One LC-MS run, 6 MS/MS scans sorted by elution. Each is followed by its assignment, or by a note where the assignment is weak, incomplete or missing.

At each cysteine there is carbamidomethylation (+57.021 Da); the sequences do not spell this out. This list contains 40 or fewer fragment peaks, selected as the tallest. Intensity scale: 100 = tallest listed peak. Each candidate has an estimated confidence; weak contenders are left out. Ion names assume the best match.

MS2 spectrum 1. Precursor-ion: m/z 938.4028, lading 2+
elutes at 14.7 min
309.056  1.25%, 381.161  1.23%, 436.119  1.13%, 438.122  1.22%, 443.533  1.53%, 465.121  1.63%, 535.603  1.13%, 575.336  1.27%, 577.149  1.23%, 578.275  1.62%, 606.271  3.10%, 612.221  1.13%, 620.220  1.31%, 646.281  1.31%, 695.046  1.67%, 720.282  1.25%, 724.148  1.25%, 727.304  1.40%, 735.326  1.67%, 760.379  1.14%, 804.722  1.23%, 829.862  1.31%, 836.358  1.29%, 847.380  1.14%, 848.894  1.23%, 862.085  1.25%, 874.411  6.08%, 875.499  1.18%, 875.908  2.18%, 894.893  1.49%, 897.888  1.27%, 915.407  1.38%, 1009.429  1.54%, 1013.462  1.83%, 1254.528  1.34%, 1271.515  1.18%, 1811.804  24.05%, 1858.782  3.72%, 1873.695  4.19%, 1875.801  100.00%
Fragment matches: 606.27 b5 | 735.33 b6 +E | 836.36 b7 +T | 727.30 b13++ | 578.28 a5 | 1875.80 precursor
Peptide candidates:
1. KM[Oxidation]CAVETGM[Oxidation]NNNAFEK (confidence 0.90)
PTMs: oxidation on M2 and oxidation on M9
Explained intensity: 58%
Bonds covered: 4 of 15
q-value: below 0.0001
Precursor neutral mass: 1874.791 Da

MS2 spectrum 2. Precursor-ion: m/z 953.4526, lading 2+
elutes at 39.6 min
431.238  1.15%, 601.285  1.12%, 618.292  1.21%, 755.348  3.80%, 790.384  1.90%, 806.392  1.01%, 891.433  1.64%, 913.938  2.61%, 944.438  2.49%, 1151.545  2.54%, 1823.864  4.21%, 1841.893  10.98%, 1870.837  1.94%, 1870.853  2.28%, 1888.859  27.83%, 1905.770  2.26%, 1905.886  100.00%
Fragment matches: 431.24 y3 +QQR | 790.38 y6 +PFD | 891.43 y7 +T | 1151.55 y9 +PY | 618.29 b5 | 755.35 b6 +H | 944.44 precursor-H2O++ | 1905.89 precursor
Peptide candidates:
1. QQM[Oxidation]TLHPYTPFDQQR (confidence 0.90)
PTMs: oxidation on M3
Explained intensity: 68%
Bonds covered: 5 of 14
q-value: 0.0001
Precursor neutral mass: 1904.891 Da

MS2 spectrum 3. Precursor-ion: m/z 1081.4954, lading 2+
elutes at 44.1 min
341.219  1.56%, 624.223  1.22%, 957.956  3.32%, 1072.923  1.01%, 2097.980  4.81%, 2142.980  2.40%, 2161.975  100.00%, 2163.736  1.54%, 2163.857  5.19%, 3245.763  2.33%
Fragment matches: 341.22 y3 +PPK | 624.22 b5 | 2161.98 precursor
Peptide candidates:
1. M[Oxidation]TPM[Oxidation]MPDSVEANKDIEPPK (confidence 0.25)
2. M[Oxidation]TPMM[Oxidation]PDSVEANKDIEPPK (confidence 0.20)
3. MTPM[Oxidation]M[Oxidation]PDSVEANKDIEPPK (confidence 0.10)
4. other (confidence 0.45)
Precursor neutral mass: 2160.976 Da

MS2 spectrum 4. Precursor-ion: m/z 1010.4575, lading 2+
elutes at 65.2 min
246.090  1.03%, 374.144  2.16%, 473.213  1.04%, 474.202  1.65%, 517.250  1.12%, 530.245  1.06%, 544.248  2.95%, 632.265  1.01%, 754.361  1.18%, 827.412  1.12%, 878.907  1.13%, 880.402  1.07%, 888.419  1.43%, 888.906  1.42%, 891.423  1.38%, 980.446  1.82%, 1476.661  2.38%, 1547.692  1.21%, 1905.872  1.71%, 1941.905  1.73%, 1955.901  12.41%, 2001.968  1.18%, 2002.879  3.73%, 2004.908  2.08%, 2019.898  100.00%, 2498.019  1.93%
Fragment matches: 754.36 y6 | 891.42 y7 +H | 1476.66 y12 | 1547.69 y13 +A | 1905.87 y16 +MQV | 246.09 b2 +NM | 374.14 b3 +Q | 473.21 b4 +V | 544.25 b5 +A | 878.91 y15-H2O++ | 2019.90 precursor
Peptide candidates:
1. NMQVASFTYSHMM[Oxidation]SLTR (confidence 0.50)
2. NMQVASFTYSHM[Oxidation]MSLTR (confidence 0.40)
Precursor neutral mass: 2018.900 Da

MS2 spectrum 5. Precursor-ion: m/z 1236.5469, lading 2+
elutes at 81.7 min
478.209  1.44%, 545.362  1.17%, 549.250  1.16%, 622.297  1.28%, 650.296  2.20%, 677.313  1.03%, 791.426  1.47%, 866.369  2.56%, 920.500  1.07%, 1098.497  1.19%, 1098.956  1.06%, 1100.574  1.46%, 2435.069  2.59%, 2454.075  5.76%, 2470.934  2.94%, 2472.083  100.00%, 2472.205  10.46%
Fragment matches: 545.36 y5 | 791.43 y7 +DM | 478.21 b4 | 549.25 b5 +A | 650.30 b6 +T | 866.37 b8 +SE | 622.30 a6 | 2472.08 precursor
Peptide candidates:
1. FMAQATSEGSSEYYEDMATLLK (confidence 0.90)
PTMs: none
Explained intensity: 80%
Bonds covered: 6 of 21
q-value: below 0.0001
Precursor neutral mass: 2471.079 Da

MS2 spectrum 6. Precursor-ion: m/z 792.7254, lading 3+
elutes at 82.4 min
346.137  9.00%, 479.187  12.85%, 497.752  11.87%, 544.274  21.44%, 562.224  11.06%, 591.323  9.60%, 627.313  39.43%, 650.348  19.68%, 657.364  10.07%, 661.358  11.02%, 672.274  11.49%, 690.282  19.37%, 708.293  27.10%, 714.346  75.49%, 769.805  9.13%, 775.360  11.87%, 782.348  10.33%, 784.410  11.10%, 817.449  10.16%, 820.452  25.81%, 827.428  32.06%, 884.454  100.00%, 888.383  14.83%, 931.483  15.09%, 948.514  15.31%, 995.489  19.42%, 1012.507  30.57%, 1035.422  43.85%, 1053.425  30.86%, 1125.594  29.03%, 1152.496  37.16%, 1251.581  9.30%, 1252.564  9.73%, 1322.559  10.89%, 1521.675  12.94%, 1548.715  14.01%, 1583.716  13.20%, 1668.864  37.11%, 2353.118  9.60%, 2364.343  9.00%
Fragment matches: 627.31 y5 | 714.35 y6 +S | 827.43 y7 +L | 884.45 y8 +G | 1012.51 y9 +Q | 1125.59 y10 +L | 1668.86 y15 | 479.19 b6 | 708.29 b8 +TQ | 1053.43 b11 +PTM[Oxidation] | 1152.50 b12 +V | 650.35 y6-CH4SO | 820.45 y8-CH4SO | 948.51 y9-CH4SO | 995.49 y9-NH3 | 497.75 y9-H2O++ | 562.22 b7-H2O | 690.28 b8-H2O | 888.38 b10-H2O | 1035.42 b11-H2O | 544.27 internal PTM[Oxidation]VV | 657.36 internal PTM[Oxidation]VVL
Peptide candidates:
1. GGGYGSTQPTM[Oxidation]VVLQGLSGYLM[Oxidation]K (confidence 0.90)
PTMs: oxidation on M11 and oxidation on M22
Explained intensity: 77%
Bonds covered: 10 of 22
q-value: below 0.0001
Precursor neutral mass: 2375.154 Da

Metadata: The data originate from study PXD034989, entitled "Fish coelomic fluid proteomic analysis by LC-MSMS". Digestion of the proteins employed trypsin. Recorded on timsTOF Pro.